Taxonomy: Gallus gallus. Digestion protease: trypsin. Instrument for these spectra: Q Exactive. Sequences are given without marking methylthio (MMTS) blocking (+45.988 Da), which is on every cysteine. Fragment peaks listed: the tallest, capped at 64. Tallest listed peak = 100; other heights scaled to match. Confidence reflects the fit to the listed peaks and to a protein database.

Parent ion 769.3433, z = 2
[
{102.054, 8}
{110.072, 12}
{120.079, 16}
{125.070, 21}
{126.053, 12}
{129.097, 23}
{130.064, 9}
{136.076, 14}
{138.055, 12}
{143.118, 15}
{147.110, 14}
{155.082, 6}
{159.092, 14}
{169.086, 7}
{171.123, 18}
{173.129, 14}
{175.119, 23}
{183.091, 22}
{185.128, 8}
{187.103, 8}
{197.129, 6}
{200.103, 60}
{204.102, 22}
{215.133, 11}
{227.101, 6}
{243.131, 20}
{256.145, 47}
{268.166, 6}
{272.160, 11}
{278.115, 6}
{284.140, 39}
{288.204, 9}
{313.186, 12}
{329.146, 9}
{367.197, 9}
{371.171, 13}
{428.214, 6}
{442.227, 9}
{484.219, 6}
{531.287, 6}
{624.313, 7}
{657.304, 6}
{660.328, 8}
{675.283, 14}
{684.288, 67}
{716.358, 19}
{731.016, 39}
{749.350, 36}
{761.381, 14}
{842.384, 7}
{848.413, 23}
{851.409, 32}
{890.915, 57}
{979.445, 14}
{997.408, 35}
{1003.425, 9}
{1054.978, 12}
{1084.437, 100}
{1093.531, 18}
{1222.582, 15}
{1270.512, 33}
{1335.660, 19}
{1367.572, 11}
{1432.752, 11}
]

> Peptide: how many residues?
13 residues long.

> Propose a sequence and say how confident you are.
GLPWSCSTEEVQR (99%)

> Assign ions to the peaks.
175.119 = y_1, 531.287 = y_4, 660.328 = y_5, 761.381 = y_6, 848.413 = y_7, 997.408 = y_8, 1084.437 = y_9, 1270.512 = y_10, 1367.572 = y_11, 684.288 = y_11 2+, 268.166 = b_3, 675.283 = y_11-H2O 2+, 143.118 = a_2, 371.171 = internal PWS, 102.054 = imm E, 159.092 = imm W

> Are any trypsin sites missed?
Zero missed sites.

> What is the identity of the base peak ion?
The ion at m/z 1084.437 is y_9, corresponding to the last 9 residues (SCSTEEVQR), charge 1+.

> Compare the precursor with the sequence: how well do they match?
By calculation the m/z is 769.3423, which means an error of +1.3 ppm.

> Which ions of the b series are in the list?
b3.